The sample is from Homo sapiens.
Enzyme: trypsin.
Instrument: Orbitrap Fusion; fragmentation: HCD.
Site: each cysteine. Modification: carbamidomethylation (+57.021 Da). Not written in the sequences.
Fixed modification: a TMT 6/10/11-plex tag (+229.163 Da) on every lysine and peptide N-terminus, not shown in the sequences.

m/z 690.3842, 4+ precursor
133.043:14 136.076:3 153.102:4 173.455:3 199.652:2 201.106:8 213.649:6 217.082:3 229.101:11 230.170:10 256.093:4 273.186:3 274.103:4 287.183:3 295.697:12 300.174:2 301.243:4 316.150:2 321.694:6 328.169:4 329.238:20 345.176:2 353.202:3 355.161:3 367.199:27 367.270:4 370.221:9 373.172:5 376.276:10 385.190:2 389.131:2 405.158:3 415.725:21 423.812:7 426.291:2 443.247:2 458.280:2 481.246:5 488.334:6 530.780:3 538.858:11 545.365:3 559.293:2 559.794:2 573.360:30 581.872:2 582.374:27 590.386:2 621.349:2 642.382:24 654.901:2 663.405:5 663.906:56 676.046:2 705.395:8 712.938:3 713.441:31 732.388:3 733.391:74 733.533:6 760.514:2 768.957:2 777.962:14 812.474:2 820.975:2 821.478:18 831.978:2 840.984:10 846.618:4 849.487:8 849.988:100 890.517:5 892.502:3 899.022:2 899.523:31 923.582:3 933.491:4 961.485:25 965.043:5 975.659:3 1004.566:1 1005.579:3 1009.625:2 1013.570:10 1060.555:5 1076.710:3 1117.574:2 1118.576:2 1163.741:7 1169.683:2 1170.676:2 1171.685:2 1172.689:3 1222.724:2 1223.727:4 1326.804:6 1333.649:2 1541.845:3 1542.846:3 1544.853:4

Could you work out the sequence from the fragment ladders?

The neutral mass is 2757.508 Da for the 4+ precursor at m/z 690.3842.

From a start of water plus a proton (19.018), the y ions read from the C-terminal end:
y1 376.276: +357.258 = K(+229.16)
y2 733.533: +357.257 = K(+229.16)
y3 846.618: +113.085 = L/I
y4 975.659: +129.041 = E
y5 1076.710: +101.051 = T
y6 1163.741: +87.031 = S
y7 1326.804: +163.063 = Y
Delta (MH+ - last y): 1431.71 = a stretch of undetermined residues

With a proton (1.007) as the starting point, the b ladder from the N-terminus reads:
b1 329.238: +328.231 = V with the terminal +229.16
b2 426.291: +97.053 = P
b3 573.360: +147.069 = F
b4 733.391: +160.031 = C(+57.02)
b6 961.485: +228.094 = a gap consistent with D + L/I, or E + V, or M + P, or N + N
b7 1060.555: +99.070 = V
b8 1117.574: +57.019 = G
b10 1333.649: +216.075 = a gap consistent with D + T, or E + S

The complement of y 1326.804 lies 99.07 from b 1333.649: V

Putting the steps together: VPFC[228.094 Da]VG[216.075 Da]VYSTELKK. This is not a full sequence. Mass does not tell L from I, so L stands for either.

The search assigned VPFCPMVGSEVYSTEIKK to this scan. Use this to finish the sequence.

- PM: calculated 228.093, observed 228.094
- SE: calculated 216.075, observed 216.075
Total: 2757.505 Da calculated, 2757.508 Da from the precursor.

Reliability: high
Ion assignments: 849.988 y11++; 733.391 b4; 663.906 y7++; 713.441 y8++; 899.523 y12++; 573.360 b3; 582.374 y6++; 961.485 b6; 329.238 b1; 821.478 y10++; 133.043 imm. C(cam); 777.962 y9++; 538.858 y5++; 229.101 PM internal; 840.984 y11-H2O++; 230.170 tag ion; 1013.570 y14++; 376.276 y1; 201.106 PM-CO internal; 705.395 a4; 1163.741 y6; 423.812 y3++; 733.533 y2; 1326.804 y7; 488.334 y4++; 1060.555 b7; 965.043 y13++; 890.517 y12-H2O++; 373.172 VGSE internal; 274.103 GSE internal; 933.491 a6; 328.169 PMV internal; 256.093 GSE-H2O internal; 846.618 y3; 301.243 a1; 367.270 y2++; 405.158 PFC internal; 136.076 imm. Y; 975.659 y4; 217.082 SE internal; 545.365 a3; 1076.710 y5; 768.957 y9-H2O++; 1333.649 b10; 676.046 y14+++; 385.190 PMVG internal; 389.131 CPM internal; 654.901 y7-H2O++; 426.291 b2; 316.150 SEV internal; 812.474 y10-H2O++; 1118.576 b8 13C; 1117.574 b8; 1004.566 y14-H2O++
Likely interfering peptide: DLYSALIK, charge 2, m/z 690.93; its peaks: 458.280 b2; 621.349 b3; 760.514 y5; 892.502 b6; 923.582 y6; 1005.579 b7